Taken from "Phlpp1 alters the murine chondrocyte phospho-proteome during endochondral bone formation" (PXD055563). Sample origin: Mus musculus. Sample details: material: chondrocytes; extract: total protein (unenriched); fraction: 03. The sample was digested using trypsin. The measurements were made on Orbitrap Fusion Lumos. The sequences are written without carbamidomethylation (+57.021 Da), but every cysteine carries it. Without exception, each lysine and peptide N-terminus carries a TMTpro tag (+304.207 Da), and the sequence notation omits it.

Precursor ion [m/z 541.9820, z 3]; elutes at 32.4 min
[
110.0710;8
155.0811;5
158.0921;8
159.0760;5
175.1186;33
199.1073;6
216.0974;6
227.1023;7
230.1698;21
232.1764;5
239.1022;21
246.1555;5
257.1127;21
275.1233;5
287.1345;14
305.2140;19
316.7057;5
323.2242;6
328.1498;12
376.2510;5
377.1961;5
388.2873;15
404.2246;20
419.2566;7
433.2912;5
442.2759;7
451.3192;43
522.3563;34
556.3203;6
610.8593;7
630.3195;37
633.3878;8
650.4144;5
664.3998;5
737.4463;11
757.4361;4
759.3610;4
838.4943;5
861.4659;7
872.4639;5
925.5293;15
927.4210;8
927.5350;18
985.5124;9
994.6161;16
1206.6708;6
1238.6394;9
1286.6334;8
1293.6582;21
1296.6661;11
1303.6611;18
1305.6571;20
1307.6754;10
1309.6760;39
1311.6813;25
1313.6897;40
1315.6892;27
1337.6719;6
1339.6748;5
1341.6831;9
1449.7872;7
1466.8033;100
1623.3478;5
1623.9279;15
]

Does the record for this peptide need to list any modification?
No modification to report.

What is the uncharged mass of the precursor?
1622.924 Da, i.e. (m/z − 1.00728) × 3.

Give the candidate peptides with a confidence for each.
AGKEPEASAR
Conf.: 99%

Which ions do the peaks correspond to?
630.3195 [y6], 175.1186 [y1], 404.2246 [y4], 305.2140 [intact tag], 994.6161 [b4], 1623.9279 [p], 158.0921 [y1-NH3], 610.8593 [b6^2], 376.2510 [b1], 433.2912 [b3^2], 246.1555 [y2], 759.3610 [y7]